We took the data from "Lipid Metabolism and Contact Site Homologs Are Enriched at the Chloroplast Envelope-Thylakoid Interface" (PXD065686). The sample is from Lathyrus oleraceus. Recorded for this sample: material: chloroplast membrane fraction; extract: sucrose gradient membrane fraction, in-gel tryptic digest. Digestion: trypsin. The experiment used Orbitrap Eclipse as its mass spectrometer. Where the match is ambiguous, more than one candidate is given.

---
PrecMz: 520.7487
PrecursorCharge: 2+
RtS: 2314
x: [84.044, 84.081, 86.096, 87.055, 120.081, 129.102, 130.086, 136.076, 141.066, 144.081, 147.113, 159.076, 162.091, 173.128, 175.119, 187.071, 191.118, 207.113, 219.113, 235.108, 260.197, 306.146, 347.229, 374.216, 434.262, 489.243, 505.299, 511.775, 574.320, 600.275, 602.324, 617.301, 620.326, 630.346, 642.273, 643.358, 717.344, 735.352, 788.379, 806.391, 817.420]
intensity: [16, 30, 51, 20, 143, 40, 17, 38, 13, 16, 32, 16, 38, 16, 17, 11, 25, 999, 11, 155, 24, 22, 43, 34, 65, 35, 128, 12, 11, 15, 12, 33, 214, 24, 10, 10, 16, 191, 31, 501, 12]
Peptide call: SFADN[Deamidated]ASSLK (very high, 99%)
Chemical formula: C44H69N11O18; Monoisotopic mass: 1039.4822 Da; Bonds covered: 8 of 9; From protein: Membrane-associated protein VIPP1, chloroplastic (VIPP1, Q03943); Location: 156-165; Taxon: Pisum sativum; Stretches of unproven order: S1-F2
Annotated peaks:
ion	m/z
imm. K-17	84.081
imm. L/I	86.096
imm. F	120.081
y1-18	129.102
y1-17	130.086
AS-18 internal	141.066
y1	147.113
AS internal	159.076
AD internal	187.071
FA-28 internal	191.118
a2	207.113
FA internal	219.113
b2	235.108
y2	260.197
b3	306.146
y3	347.229
y4	434.262
y5	505.299
y6	620.326
y7-18	717.344
y7	735.352
y8-18	788.379
y8	806.391